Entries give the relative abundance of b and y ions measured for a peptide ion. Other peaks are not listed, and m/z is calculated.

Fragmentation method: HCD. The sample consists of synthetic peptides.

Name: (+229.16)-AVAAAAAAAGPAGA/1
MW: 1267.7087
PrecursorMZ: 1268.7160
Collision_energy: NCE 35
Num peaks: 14
218.114 1 y3
301.207 35 b1
315.166 8 y4
372.188 6 y5
400.276 45 b2
443.225 1 y6
471.313 60 b3
542.350 83 b4
613.387 91 b5
684.424 100 b6
755.461 77 b7
826.498 44 b8
897.536 15 b9
954.557 8 b10

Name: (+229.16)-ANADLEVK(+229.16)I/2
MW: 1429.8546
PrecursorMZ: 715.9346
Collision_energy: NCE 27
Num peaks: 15
301.207 24 b1
415.250 13 b2
486.287 13 b3
489.360 25 y2
588.428 33 y3
601.314 85 b4
650.387 100 b8^2+
714.398 15 b5
717.471 13 y4
830.555 62 y5
843.441 28 b6
942.509 16 b7
945.582 11 y6
1016.619 7 y7
1130.662 16 y8

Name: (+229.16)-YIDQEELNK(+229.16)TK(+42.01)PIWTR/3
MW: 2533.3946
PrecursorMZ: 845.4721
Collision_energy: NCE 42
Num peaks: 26
175.119 67 y1
276.167 20 y2
393.234 100 b1
462.246 22 y3
506.318 31 b2
575.330 5 y4
621.345 86 b3
650.901 5 y8^2+
672.383 49 y5
707.922 4 y9^2+
749.403 24 b4
764.464 4 y10^2+
796.440 8 b9^2+
828.985 5 y11^2+
842.488 14 y6
846.964 8 b10^2+
878.446 21 b5
893.507 2 y12^2+
932.017 4 b11^2+
943.536 17 y7
957.536 5 y13^2+
1007.488 20 b6
1071.591 2 y15^2+
1120.572 7 b7
1234.615 5 b8
1414.837 3 y9

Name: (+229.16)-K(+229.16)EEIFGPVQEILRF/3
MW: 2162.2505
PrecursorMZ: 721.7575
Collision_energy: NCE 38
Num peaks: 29
294.218 4 b1^2+
322.187 5 y2
358.739 18 b2^2+
423.260 100 b3^2+
435.271 5 y3
479.802 41 b4^2+
501.293 4 y8^2+
548.355 15 y4
553.337 32 b5^2+
581.847 48 b6^2+
587.428 3 b1
630.374 10 b7^2+
677.398 8 y5
679.908 27 b8^2+
743.937 20 b9^2+
805.457 18 y6
808.458 29 b10^2+
845.513 13 b3
865.000 5 b11^2+
904.525 9 y7
921.542 4 b12^2+
958.597 8 b4
1001.578 16 y8
1058.599 32 y9
1105.666 6 b5
1162.687 8 b6
1205.668 18 y10
1318.752 8 y11
1447.794 3 y12

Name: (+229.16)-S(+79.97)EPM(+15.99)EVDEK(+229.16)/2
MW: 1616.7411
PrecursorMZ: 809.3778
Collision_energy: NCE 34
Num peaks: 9
376.276 44 y1
397.169 38 b1
505.318 100 y2
526.211 30 b2
546.776 5 y7^2+
620.345 33 y3
719.414 45 y4
848.456 9 y5
1092.544 25 y7